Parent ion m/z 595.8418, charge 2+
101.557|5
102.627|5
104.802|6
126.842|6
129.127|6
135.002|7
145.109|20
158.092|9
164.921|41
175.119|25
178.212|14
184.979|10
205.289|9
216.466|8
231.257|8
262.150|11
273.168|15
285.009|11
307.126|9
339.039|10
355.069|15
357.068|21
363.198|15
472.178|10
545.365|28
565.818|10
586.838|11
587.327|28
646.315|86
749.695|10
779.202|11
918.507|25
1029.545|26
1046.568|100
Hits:
1. [+144.1021]-QK[+144.1021]PGETSR (confidence 98%)
Precursor mass error: +2.7 ppm; Explained intensity: 43%; Bond coverage: 5 of 7; From protein: Activated RNA polymerase II transcriptional coactivator p15 (Sub1, P11031); Species: Mus musculus; Observed mass: 1189.669 Da; Order not fixed by the main ion series: P3-E5
What each peak is: cleaved tag = 145.109, y(1)-NH3 = 158.092, y(1) = 175.119, y(2) = 262.150, b(1) = 273.168, y(3) = 363.198, b(2) = 545.365, p-H2O(2+) = 586.838, p-NH3(2+) = 587.327, y(6) = 646.315, y(7) = 918.507

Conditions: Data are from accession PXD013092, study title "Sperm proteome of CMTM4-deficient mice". The sample was prepared from Mus musculus. Recorded for this sample: material: sperm; itraq mix: Cmtm4 knockout and wild type. The digest was prepared with trypsin. Spectra were acquired on Q Exactive.